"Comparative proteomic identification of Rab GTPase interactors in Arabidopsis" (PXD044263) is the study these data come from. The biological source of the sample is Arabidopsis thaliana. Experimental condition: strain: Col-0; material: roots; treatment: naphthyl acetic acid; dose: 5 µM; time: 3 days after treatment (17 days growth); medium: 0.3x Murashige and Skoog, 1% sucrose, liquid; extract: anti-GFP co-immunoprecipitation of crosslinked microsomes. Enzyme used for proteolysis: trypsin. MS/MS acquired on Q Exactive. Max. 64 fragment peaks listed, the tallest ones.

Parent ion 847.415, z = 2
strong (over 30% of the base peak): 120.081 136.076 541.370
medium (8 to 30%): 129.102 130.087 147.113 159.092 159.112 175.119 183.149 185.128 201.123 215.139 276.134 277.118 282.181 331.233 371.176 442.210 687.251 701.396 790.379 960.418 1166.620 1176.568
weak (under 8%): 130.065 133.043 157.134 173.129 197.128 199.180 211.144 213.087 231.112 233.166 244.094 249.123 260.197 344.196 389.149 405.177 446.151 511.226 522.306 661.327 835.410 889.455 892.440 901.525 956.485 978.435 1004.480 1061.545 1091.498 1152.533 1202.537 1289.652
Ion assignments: 147.113 = y1, 260.197 = y2, 331.233 = y3, 541.370 = y5, 701.396 = y6, 901.525 = y8, 1061.545 = y9, 1176.568 = y10, 1289.652 = y11, 276.134 = b3, 405.177 = b4, 129.102 = y1-H2O, 130.087 = y1-NH3, 282.181 = internal PIA, 371.176 = internal C[Carbamidomethyl]PI, 389.149 = internal LDC[Carbamidomethyl], 442.210 = internal C[Carbamidomethyl]PIA, 120.081 = immonium F, 133.043 = immonium C(cam)
Top candidate: GAFELDC[Carbamidomethyl]TVC[Carbamidomethyl]PIAIK
Match probability: 99%
Close rivals: none
Theoretical neutral mass: 1692.8215 Da
Cleavages seen: 10 of 14
Source protein: Glycerol-3-phosphate acyltransferase 9 (GPAT9, Q8GWG0)
Residues: 260-274
Protein's organism: Arabidopsis thaliana